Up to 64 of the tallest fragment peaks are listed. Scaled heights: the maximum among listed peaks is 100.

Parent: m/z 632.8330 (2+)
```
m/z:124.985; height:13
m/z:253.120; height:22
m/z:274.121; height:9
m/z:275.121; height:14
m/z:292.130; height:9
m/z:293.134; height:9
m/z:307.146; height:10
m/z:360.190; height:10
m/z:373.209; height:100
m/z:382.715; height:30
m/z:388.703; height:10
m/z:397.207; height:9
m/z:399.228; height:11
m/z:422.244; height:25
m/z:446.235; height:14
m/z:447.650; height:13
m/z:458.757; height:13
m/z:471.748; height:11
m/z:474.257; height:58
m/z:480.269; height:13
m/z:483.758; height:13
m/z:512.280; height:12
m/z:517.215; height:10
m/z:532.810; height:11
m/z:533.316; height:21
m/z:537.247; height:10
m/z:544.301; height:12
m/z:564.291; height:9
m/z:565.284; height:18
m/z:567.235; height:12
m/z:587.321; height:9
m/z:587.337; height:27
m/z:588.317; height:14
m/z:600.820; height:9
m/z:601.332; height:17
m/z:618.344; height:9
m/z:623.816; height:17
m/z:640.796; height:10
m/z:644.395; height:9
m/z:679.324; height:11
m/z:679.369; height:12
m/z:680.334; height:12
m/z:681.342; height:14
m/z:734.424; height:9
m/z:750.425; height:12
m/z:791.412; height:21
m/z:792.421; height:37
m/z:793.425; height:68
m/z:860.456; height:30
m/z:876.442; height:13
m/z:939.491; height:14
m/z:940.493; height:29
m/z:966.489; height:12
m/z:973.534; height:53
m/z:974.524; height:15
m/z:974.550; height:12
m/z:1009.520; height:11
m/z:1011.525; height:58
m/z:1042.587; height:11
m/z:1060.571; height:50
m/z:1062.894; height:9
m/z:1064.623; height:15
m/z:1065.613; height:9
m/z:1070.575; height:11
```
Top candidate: [Carbamidomethyl]-FSLC[Carbamidomethyl]ILTPEK (0.85)
Elemental formula: C57H93N13O17S; Monoisotopic mass: 1263.6533 Da; Share of listed intensity explained: 30%; From protein: Myosin phosphatase Rho-interacting protein (MPRIP, Q6WCQ1); Location: 117-126; Species: Homo sapiens; Neutral mass: 1263.651 Da
Annotation:
- y3, 373.209
- y4, 474.257
- y8, 973.534
- y9, 1060.571
- y7, 860.456
- y5, 587.337
- b6, 791.412
- b2-H2O, 274.121
- b2, 292.130

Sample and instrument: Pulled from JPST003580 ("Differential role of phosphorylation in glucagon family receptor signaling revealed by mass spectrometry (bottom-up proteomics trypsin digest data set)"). The sample was sourced from Homo sapiens. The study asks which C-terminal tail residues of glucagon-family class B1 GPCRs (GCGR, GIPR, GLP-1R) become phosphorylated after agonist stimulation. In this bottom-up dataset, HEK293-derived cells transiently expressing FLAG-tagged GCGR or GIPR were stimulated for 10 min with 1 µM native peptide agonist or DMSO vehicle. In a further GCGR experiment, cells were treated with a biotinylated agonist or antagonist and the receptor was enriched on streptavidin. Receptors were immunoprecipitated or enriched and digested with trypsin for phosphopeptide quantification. Recorded for this sample: strain: FreeStyle 293-F; material: cells; treatment: vehicle (DMSO); time: 10 min. Proteolysis: trypsin.